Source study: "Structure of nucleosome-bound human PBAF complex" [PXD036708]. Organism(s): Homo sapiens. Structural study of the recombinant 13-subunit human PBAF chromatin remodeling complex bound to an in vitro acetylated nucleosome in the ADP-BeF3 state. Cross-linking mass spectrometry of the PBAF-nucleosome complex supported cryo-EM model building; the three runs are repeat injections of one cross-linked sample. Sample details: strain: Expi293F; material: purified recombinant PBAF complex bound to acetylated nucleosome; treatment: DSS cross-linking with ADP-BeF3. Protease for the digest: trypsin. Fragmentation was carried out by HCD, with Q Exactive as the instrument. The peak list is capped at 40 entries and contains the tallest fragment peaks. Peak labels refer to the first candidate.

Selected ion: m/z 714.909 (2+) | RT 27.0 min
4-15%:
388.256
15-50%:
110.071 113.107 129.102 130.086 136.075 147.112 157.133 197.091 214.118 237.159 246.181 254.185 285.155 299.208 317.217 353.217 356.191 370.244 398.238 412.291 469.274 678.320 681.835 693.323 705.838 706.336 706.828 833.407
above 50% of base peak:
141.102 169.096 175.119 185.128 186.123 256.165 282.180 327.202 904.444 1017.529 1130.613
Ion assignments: b2-17 282.180; y10 1130.613; y8 904.444; y9 1017.529; y1 175.119; b3 412.291; b2 299.208; y7 833.407
Putative peptide: LK[Carbamidomethyl]LIANNTTVER (confidence 25%) / [Carbamidomethyl]-LKLIANNTTVER (confidence 15%) / other (confidence 60%)
These differ only in where the modification sits.